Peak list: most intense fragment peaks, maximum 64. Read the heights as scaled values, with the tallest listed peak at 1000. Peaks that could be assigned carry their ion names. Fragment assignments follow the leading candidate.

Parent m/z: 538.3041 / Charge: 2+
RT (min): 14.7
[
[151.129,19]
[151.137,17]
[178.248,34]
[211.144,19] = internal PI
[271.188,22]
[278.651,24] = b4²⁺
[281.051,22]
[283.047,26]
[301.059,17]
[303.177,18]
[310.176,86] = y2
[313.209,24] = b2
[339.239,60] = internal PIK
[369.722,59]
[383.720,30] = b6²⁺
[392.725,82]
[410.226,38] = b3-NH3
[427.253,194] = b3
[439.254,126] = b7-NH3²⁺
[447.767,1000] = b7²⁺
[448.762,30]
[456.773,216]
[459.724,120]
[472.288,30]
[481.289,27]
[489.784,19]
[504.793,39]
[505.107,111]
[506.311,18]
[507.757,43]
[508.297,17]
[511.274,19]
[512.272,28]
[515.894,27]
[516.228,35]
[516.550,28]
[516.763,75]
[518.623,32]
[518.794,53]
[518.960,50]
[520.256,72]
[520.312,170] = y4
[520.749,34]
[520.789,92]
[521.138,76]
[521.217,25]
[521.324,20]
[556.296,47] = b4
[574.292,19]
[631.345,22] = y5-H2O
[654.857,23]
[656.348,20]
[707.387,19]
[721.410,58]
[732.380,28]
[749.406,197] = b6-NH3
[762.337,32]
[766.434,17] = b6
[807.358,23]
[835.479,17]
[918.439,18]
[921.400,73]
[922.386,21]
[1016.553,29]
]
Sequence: RRNEPIKY
Probability correct: 99%
Other candidates: none in contention
Mods: none
Elemental formula: C47H78N16O13
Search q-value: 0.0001
Species: Homo sapiens
Order not shown by the fragments: P5-I6

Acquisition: The origin of the sample is Homo sapiens. Experimental condition: material: CD34-enriched hematopoietic progenitor cells from mobilized blood; clinical group: benign (no hematological malignancy); extract: HLA class I peptides (W6/32 immunoaffinity); method: nano-LC-MS/MS, Orbitrap Fusion Lumos, CID, positive. Note that the peptides were measured with no protease digestion. Frag. method: CID.